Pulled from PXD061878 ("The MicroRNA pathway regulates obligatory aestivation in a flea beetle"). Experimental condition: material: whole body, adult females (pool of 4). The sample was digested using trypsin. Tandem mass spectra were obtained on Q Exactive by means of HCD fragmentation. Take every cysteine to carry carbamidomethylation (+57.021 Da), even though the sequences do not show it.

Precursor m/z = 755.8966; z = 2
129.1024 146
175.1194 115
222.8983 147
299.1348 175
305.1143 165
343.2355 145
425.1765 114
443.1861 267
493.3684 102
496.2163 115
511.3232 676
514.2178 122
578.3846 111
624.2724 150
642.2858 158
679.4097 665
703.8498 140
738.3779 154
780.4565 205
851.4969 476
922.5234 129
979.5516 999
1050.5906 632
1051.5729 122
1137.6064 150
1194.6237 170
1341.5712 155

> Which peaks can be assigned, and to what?
129.1024 y1-H2O
299.1348 b4-H2O
343.2355 y3
443.1861 b6-H2O
511.3232 y5
514.2178 b7-H2O
642.2858 b9-H2O
679.4097 y7
780.4565 y8
851.4969 y9
922.5234 y10
979.5516 y11
1050.5906 y12
1137.6064 y13
1194.6237 y14

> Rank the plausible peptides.
AGTSGSAGAATPAPAPVK
Posterior probability: 0.99

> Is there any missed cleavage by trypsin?
There are none.

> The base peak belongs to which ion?
For m/z 979.5516, the assignment is y11: the last 11 residues (GAATPAPAPVK), charge 1+.

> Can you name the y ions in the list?
y3, y5, y7, y8, y9, y10, y11, y12, y13 and y14.